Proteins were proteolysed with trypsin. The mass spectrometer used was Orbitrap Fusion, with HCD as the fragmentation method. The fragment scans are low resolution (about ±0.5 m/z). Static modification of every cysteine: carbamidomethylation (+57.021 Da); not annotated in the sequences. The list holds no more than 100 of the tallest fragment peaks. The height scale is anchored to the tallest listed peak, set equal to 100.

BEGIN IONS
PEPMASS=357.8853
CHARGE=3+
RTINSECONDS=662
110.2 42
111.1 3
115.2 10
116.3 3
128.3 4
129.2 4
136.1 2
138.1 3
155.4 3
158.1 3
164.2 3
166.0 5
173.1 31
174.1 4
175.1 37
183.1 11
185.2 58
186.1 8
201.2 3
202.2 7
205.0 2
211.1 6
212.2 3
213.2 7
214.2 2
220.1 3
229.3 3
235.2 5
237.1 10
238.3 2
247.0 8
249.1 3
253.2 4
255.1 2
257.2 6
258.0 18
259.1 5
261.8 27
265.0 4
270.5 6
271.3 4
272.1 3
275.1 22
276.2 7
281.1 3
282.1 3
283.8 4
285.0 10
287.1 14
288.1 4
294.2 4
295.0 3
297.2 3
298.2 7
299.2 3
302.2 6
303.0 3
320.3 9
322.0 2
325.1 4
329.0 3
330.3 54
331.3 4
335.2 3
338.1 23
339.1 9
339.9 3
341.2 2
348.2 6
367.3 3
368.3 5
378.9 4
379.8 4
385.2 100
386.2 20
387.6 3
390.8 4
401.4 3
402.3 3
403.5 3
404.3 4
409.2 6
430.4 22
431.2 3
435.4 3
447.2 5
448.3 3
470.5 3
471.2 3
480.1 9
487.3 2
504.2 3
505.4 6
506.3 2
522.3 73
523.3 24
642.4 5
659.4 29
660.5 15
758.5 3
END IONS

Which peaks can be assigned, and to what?
- 110.2: imm. H
- 175.1: y1+
- 185.2: a2+
- 213.2: b2+
- 261.8: y4++
- 320.3: y8+++
- 330.3: y5++
- 385.2: y3+
- 386.2: y3+ isotope
- 430.4: y7++
- 480.1: y8++
- 522.3: y4+
- 523.3: y4+ isotope
- 659.4: y5+
- 660.5: y5+ isotope
- 758.5: y6+

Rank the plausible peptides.
LVTVHHPIR (99%)

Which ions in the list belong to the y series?
y1, y3, y4, y5, y6, y7 and y8.

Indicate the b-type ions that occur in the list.
b2.